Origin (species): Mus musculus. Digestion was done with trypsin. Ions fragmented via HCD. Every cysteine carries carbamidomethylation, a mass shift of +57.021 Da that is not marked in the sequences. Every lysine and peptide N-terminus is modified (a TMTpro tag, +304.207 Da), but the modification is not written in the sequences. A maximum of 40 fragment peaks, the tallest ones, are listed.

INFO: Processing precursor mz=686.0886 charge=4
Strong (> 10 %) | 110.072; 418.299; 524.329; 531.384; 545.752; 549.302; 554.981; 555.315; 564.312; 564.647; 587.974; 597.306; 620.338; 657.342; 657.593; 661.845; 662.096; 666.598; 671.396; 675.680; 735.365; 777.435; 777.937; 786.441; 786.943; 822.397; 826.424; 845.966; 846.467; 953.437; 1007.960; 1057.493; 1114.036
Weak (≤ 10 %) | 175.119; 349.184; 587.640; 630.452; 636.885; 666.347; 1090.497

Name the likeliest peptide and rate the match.
ILVSSSRPQS(+79.97)PDHMSDASISSR 0.85; ILVS(+79.97)SSRPQSPDHMSDASISSR 0.10

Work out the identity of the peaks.
H immonium: 110.072
y1: 175.119
y3: 349.184
b1: 418.299
b7 2+: 524.329
b2: 531.384
y10 2+: 545.752
y5: 549.302
y6: 620.338
b3: 630.452
b9 2+: 636.885
b10-H3PO4 2+: 671.396
y7: 735.365
b12-H3PO4 2+: 777.435
b12-H3PO4 2+ M+1: 777.937
y8: 822.397
b12 2+: 826.424
b13-H3PO4 2+: 845.966
b13-H3PO4 2+ M+1: 846.467
y9: 953.437
y10: 1090.497

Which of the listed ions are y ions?
y1, y3, y5, y6, y7, y8, y9 and y10.

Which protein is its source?
Capping protein inhibiting regulator of actin like (Cracdl, E9Q3M9), residues 180 to 201.

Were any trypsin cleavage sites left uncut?
None were missed.

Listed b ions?
b1, b2, b3, b7, b9 and b12.